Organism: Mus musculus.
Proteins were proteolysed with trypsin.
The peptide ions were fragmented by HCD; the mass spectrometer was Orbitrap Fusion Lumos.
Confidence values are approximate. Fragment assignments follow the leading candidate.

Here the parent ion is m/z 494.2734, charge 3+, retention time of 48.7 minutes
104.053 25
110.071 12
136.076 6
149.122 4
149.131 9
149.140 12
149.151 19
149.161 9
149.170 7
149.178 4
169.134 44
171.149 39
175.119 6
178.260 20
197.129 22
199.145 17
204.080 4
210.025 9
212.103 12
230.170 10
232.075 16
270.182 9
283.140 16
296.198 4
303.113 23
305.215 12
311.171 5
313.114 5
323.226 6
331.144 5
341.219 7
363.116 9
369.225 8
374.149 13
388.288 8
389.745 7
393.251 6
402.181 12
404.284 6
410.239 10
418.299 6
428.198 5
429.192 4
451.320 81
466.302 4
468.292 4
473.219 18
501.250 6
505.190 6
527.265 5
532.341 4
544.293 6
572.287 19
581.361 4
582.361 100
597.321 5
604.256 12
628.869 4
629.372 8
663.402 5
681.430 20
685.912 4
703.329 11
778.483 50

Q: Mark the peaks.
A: 451.32 = y1; 582.36 = y2; 681.43 = y3; 778.48 = y4; 389.75 = y4++; 199.15 = b2; 270.18 = b3; 341.22 = b4; 501.25 = b5; 572.29 = b6; 703.33 = b7; 171.15 = a2; 544.29 = a6; 169.13 = int PV-CO; 197.13 = int PV; 204.08 = int AC(+57.02)-CO; 232.08 = int AC(+57.02); 303.11 = int AAC(+57.02); 363.12 = int C(+57.02)AM; 374.15 = int AAC(+57.02)A; 402.18 = int VAAC(+57.02); 104.05 = imm. M; 305.22 = tag ion

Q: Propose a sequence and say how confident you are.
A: VVAAC(+57.02)AMPVMK(+304.21)
Estimated confidence: confident, 99%

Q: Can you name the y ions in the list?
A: y1, y2, y3 and y4.

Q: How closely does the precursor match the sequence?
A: Calc. m/z 494.2718, error +3.2 ppm.

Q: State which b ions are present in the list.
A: b2, b3, b4, b5, b6 and b7.